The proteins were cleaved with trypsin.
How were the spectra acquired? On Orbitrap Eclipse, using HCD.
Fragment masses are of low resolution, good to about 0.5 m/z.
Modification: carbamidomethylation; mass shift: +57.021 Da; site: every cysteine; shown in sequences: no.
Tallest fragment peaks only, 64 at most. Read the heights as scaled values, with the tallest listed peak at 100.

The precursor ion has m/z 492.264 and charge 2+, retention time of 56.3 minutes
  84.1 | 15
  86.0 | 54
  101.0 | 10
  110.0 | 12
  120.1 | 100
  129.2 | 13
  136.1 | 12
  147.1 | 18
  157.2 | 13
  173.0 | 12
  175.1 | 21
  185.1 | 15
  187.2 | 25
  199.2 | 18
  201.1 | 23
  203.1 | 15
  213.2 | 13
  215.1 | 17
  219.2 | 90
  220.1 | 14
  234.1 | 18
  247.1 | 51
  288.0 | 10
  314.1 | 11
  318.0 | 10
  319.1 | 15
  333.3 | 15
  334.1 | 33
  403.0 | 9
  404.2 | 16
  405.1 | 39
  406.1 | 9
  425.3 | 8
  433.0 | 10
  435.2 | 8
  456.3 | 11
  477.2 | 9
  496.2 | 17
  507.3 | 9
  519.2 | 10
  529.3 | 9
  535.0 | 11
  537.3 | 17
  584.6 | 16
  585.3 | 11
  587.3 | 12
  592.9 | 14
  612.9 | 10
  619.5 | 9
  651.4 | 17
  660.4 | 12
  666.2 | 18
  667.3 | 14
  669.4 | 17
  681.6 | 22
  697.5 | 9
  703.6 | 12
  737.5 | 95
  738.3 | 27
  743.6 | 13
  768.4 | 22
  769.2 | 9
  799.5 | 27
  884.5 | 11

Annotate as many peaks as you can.
120.1 is F immonium, 147.1 is y(1), 219.2 is a(2), 234.1 is y(2), 247.1 is b(2), 318.0 is b(3), 333.3 is y(3), 334.1 is y(6)^2, 404.2 is y(4), 519.2 is y(5), 651.4 is b(6), 666.2 is y(6), 737.5 is y(7), 738.3 is y(7)+i, 884.5 is y(8)

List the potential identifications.
  VFAFDAVSK - very strong, 99%

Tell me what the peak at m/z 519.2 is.
What appears at m/z 519.2 is y(5), namely the last 5 residues (DAVSK), charge 1+.